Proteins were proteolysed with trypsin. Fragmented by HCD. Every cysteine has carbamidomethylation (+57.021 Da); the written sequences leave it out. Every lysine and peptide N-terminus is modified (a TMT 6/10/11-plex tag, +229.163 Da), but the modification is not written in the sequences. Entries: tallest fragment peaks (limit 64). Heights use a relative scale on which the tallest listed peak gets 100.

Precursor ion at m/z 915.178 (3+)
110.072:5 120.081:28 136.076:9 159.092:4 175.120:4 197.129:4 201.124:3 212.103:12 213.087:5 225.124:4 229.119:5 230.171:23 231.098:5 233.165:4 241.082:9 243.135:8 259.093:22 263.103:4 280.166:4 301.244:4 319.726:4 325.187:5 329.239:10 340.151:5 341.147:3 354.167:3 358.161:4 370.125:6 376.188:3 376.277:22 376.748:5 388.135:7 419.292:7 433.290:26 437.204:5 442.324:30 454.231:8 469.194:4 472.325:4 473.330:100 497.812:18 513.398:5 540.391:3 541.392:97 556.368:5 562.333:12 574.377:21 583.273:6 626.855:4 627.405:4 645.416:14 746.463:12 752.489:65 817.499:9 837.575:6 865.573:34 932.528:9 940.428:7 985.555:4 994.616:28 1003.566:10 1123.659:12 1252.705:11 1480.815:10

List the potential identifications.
{"VIVPNIEEELDFLADATATPK": "confident"}

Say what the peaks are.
[(376.28, "y1+"), (473.33, "y2+"), (574.38, "y3+"), (645.42, "y4+"), (746.46, "y5+"), (817.50, "y6+"), (932.53, "y7+"), (1003.57, "y8+"), (329.24, "b1+"), (442.32, "b2+"), (541.39, "b3+"), (752.49, "b5+"), (865.57, "b6+"), (994.62, "b7+"), (1123.66, "b8+"), (1252.71, "b9+"), (1480.82, "b11+"), (556.37, "y3-H2O+"), (627.41, "y4-H2O+"), (985.56, "y8-H2O+"), (301.24, "a1+"), (513.40, "a3+"), (837.58, "a6+"), (197.13, "internal-VP"), (201.12, "internal-LD-CO"), (212.10, "internal-PN"), (225.12, "internal-IE-H2O"), (229.12, "internal-LD"), (231.10, "internal-EE-CO"), (241.08, "internal-EE-H2O"), (243.14, "internal-IE"), (259.09, "internal-EE"), (263.10, "internal-DF"), (325.19, "internal-PNI"), (340.15, "internal-ELD-H2O"), (358.16, "internal-ELD"), (370.13, "internal-EEE-H2O"), (376.19, "internal-LDF"), (388.14, "internal-EEE"), (454.23, "internal-PNIE"), (583.27, "internal-PNIEE"), (120.08, "F immonium"), (230.17, "intact tag")]